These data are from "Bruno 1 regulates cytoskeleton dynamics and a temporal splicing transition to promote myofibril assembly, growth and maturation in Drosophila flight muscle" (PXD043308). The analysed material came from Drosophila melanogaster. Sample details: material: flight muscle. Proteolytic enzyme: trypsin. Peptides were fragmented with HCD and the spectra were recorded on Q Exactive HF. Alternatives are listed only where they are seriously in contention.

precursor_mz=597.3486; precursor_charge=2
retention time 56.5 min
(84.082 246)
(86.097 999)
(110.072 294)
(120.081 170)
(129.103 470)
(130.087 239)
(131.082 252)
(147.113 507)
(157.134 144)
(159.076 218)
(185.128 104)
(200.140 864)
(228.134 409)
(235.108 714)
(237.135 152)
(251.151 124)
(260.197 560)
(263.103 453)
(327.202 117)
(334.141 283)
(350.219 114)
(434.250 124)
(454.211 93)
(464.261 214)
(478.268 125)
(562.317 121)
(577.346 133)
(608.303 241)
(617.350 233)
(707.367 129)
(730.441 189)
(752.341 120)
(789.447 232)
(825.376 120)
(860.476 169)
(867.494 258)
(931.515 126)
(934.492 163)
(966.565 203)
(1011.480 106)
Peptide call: NIVHILEDIK
Probability correct: 99%
Modified residues: none; Theoretical neutral mass: 1192.6816 Da; Mass error: +0.9 ppm; Explained intensity: 63%; Cleavages seen: 6 of 9; Neutral mass: 1192.683 Da
Peaks accounted for:
m/z 84.082: Imm-K-NH3
m/z 86.097: Imm-L/I
m/z 110.072: Imm-H
m/z 129.103: y(1)-H2O
m/z 130.087: y(1)-NH3
m/z 147.113: y(1)
m/z 200.140: a(2)
m/z 228.134: b(2)
m/z 237.135: internal-VH
m/z 251.151: internal-HI
m/z 260.197: y(2)
m/z 327.202: b(3)
m/z 350.219: internal-IVH
m/z 434.250: y(7) 2+
m/z 464.261: b(4)
m/z 577.346: b(5)
m/z 617.350: y(5)
m/z 730.441: y(6)
m/z 867.494: y(7)
m/z 934.492: b(8)
m/z 966.565: y(8)
Looks chimeric with: DFAAGGISAAVSK [z=2] - b(2) 263.103, b(3) 334.141, y(6) 562.317, y(9) 789.447, y(11) 931.515